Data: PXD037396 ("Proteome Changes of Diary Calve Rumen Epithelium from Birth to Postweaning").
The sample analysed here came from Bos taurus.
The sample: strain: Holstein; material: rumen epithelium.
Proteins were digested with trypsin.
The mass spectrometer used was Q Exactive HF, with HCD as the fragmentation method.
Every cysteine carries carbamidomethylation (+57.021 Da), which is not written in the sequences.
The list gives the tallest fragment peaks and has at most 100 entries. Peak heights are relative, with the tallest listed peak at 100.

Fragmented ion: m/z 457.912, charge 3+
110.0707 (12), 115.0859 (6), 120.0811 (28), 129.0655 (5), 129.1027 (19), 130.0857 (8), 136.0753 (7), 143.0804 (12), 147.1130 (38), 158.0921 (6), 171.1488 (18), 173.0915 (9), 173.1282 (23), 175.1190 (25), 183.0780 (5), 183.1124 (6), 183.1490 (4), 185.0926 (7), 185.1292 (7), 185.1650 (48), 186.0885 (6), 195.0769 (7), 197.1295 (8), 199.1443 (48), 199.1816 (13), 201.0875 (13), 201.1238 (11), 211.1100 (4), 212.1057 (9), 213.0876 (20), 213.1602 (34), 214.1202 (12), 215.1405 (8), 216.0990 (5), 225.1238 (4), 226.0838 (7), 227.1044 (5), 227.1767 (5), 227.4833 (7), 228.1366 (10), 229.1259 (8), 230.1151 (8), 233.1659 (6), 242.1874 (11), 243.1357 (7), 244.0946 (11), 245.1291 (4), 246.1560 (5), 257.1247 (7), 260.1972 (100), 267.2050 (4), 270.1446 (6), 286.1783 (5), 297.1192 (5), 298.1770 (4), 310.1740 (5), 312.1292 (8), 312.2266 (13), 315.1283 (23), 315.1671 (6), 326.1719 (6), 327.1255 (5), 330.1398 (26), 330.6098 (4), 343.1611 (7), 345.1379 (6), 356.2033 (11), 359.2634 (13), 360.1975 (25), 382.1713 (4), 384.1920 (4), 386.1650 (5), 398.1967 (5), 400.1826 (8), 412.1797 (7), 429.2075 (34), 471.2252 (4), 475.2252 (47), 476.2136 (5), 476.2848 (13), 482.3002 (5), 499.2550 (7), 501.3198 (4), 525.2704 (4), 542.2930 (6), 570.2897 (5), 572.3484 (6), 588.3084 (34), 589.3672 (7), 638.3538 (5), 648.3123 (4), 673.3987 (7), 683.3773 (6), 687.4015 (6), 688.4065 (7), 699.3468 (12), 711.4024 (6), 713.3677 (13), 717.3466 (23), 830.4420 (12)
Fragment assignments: 175.12 -> y1+; 246.16 -> y2+; 360.20 -> y3+; 475.23 -> y4+; 588.31 -> y5+; 717.35 -> y6+; 830.44 -> y7+; 330.14 -> b3+; 429.21 -> b4+; 542.29 -> b5+; 158.09 -> y1-NH3+; 229.13 -> y2-NH3+; 699.35 -> y6-H2O+; 312.13 -> b3-H2O+; 412.18 -> b4-NH3+; 525.27 -> b5-NH3+; 638.35 -> b6-NH3+; 315.17 -> internal-SQV; 343.16 -> internal-IDN
Candidate: NSQVILEIDNAR 0.99
Calculated mass: 1370.7154 Da | Intensity explained: 25% | Protein: KRT15 protein (KRT15, Q17QL7) | Precursor neutral mass: 1370.714 Da